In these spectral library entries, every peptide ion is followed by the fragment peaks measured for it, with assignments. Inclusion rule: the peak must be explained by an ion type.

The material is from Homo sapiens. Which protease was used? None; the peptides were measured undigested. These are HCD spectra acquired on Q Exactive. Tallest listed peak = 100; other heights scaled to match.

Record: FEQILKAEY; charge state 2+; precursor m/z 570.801
  120.081	100 imm F
  136.075	36 imm Y
  173.092	3 internal AE-CO
  182.081	29 y1
  201.087	6 internal AE
  214.155	8 internal QI-CO
  240.098	4 internal EQ-H2O
  242.150	7 internal QI
  242.186	12 internal LK
  249.123	66 a2
  258.109	4 internal EQ
  277.118	33 b2
  293.113	22 y2-H2O
  329.182	7 internal KAE
  353.181	3 internal EQI-H2O
  355.233	4 internal QIL
  371.192	3 internal EQI
  405.176	24 b3
  423.739	14 y7-H2O^2+
  426.308	5 internal ILKA
  442.266	5 internal LKAE
  483.328	3 internal QILK
  490.266	3 a4
  510.255	26 y4
  518.260	6 b4
  623.339	28 y5
  736.423	17 y6
  830.474	6 b7
  846.471	8 y7-H2O
  847.456	15 y7-NH3
  864.474	11 y7
  959.517	6 b8
  993.527	4 y8
Chance of being right: 99%

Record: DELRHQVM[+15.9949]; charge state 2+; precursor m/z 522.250
  110.071	11 imm H
  166.053	67 y1
  200.140	5 internal QV-CO
  201.123	8 y2-CH4SO
  217.082	15 a2
  228.134	4 internal QV
  245.077	17 b2
  265.121	28 y2
  326.164	4 b5^2+
  368.217	7 y6-CH4SO^2+
  375.170	7 y3-H2O
  376.153	5 y3-NH3
  381.187	3 b6-H2O^2+
  381.681	3 b6-NH3^2+
  390.193	100 b6^2+
  391.703	3 y6-NH3^2+
  393.181	4 y3
  400.215	13 y6^2+
  431.213	5 b7-NH3^2+
  432.740	3 y7-CH4SO^2+
  439.727	32 b7^2+
  455.732	6 y7-H2O^2+
  464.737	10 y7^2+
  490.251	50 p-CH4SO^2+
  513.244	8 p-H2O^2+
  513.739	23 p-NH3^2+
  530.238	5 y4
  535.311	3 internal LRHQ
  622.343	4 y5-CH4SO
  623.325	5 a5
  651.320	44 b5
  686.339	8 y5
  751.381	7 a6
  762.354	4 b6-NH3
  779.378	39 b6
  799.423	9 y6
  850.451	14 a7
  878.446	19 b7
Chance of being right: 99%

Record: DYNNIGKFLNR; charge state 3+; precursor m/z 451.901
  175.119	7 y1
  186.123	6 internal GK
  200.139	8 internal NI-CO
  201.099	3 internal NN-CO
  228.134	2 internal NI
  229.093	27 internal NN
  251.102	100 a2
  261.086	3 b2-H2O
  272.135	3 y2-NH3
  278.113	3 internal YN
  279.098	5 b2
  289.162	12 y2
  339.207	3 y5^2+
  342.177	6 internal NNI
  367.719	14 y6^2+
  392.155	2 internal YNN
  399.200	2 internal NNIG
  402.246	17 y3
  413.560	2 y10^3+
  424.261	10 y7^2+
  472.768	5 y8-NH3^2+
  481.283	11 y8^2+
  507.181	2 b4
  529.790	20 y9-NH3^2+
  532.286	2 y4-NH3
  538.303	41 y9^2+
  549.313	41 y4
  619.834	6 y10^2+
  677.407	6 y5
  717.405	2 y6-NH3
  734.429	50 y6
  847.513	12 y7
  961.552	2 y8
Chance of being right: 99%

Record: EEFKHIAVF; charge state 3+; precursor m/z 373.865
  120.081	100 imm F
  166.086	31 y1
  231.099	3 a2
  241.082	2 b2-H2O
  259.092	2 b2
  383.698	4 b6-H2O^2+
  419.215	8 b7-H2O^2+
  450.283	3 internal KHIA
  653.303	15 b5-H2O
  671.311	3 b5
  766.386	2 b6-H2O
  837.424	8 b7-H2O
  855.436	4 b7
Chance of being right: 98%

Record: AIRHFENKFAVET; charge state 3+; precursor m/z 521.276
  157.133	19 a2
  171.112	8 internal AV
  201.123	15 internal VE-CO
  219.113	13 internal FA
  229.118	11 internal VE
  231.097	100 y2-H2O
  239.648	8 b4^2+
  249.108	9 y2
  313.182	11 b5^2+
  341.229	26 b3
  377.703	17 b6^2+
  434.724	14 b7^2+
  478.288	40 b4
  490.260	12 b8-NH3^2+
  498.772	30 b8^2+
  515.270	9 p-H2O^3+
  563.300	47 b9-H2O^2+
  572.307	37 b9^2+
  599.316	15 b10-NH3^2+
  607.824	87 b10^2+
  625.356	20 b5
  648.847	7 b11-NH3^2+
  657.359	41 b11^2+
  721.881	12 b12^2+
  754.398	25 b6
  868.442	30 b7
  996.534	12 b8
Chance of being right: 99%

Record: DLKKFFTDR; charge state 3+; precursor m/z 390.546
  158.092	4 y1-NH3
  175.119	39 y1
  201.123	100 a2
  229.118	5 b2
  257.197	9 internal KK
  269.635	3 y4^2+
  290.146	17 y2
  316.691	3 b5^2+
  352.206	44 y8^3+
  373.182	3 y3-H2O
  374.166	3 y3-NH3
  384.544	7 p-H2O^3+
  384.875	13 p-NH3^3+
  398.702	4 y6-NH3^2+
  404.265	5 internal KKF
  407.217	12 y6^2+
  462.258	4 y7-H2O^2+
  462.752	9 y7-NH3^2+
  471.263	60 y7^2+
  520.253	3 y4-H2O
  527.806	4 y8^2+
  538.262	46 y4
  551.334	5 internal KKFF
  632.374	5 b5
  685.330	52 y5
  813.423	24 y6
Chance of being right: 90%